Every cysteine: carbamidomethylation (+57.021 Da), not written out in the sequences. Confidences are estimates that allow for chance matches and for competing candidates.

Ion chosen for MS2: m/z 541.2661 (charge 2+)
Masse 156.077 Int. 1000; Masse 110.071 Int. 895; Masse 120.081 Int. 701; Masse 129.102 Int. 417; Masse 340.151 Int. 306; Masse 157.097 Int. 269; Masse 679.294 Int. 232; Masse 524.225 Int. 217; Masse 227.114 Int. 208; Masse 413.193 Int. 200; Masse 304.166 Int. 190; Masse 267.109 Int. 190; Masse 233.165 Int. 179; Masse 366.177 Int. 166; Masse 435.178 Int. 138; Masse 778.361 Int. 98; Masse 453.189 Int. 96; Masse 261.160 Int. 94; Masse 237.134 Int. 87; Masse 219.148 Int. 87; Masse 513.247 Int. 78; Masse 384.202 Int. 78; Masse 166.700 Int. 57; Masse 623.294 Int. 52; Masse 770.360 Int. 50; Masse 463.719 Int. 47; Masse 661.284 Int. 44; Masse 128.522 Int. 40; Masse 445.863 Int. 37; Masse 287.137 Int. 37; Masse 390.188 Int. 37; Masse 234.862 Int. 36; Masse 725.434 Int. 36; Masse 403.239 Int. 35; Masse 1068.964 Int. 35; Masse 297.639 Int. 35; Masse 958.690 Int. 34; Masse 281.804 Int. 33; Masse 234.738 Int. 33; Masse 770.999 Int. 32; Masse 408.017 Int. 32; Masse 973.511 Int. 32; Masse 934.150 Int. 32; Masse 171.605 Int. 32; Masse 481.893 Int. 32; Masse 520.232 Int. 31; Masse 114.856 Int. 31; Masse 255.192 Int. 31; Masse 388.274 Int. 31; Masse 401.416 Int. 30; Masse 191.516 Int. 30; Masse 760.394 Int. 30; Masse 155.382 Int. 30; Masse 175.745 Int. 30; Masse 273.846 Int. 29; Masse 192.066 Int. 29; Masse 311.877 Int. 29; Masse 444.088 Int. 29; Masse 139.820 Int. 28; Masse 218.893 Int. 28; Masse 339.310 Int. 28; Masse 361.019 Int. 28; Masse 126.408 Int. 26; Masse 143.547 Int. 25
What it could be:
- (carb)-LFVHEWAH	almost certain, 99%
Modified residues: carbamylation on the N-terminus | Elemental formula: C52H68N14O12 | Calculated monoisotopic mass: 1080.5141 Da | Share of listed intensity explained: 76% | Cleavages seen: 6 of 7 | Protein's organism: Homo sapiens
Fragment assignments:
| m/z | ion |
|---|---|
| 156.077 | y1 |
| 227.114 | y2 |
| 413.193 | y3 |
| 679.294 | y5 |
| 340.151 | y5++ |
| 778.361 | y6 |
| 157.097 | b1 |
| 304.166 | b2 |
| 524.225 | y4-H2O |
| 661.284 | y5-H2O |
| 129.102 | a1 |
| 237.134 | int. VH |
| 267.109 | int. HE |
| 366.177 | int. VHE |
| 384.202 | int. FVH |
| 435.178 | int. HEW-H2O |
| 453.189 | int. HEW |
| 513.247 | int. FVHE |
| 110.071 | Imm-H |
| 120.081 | Imm-F |

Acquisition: Organism(s): Homo sapiens. Sample conditions: clinical group: histologically normal; time: adult; material: esophagus; extract: basic reversed-phase peptide fractionation; method: basic reversed-phase fractionation, LTQ Orbitrap Velos; fraction: 14. Fragmented using HCD.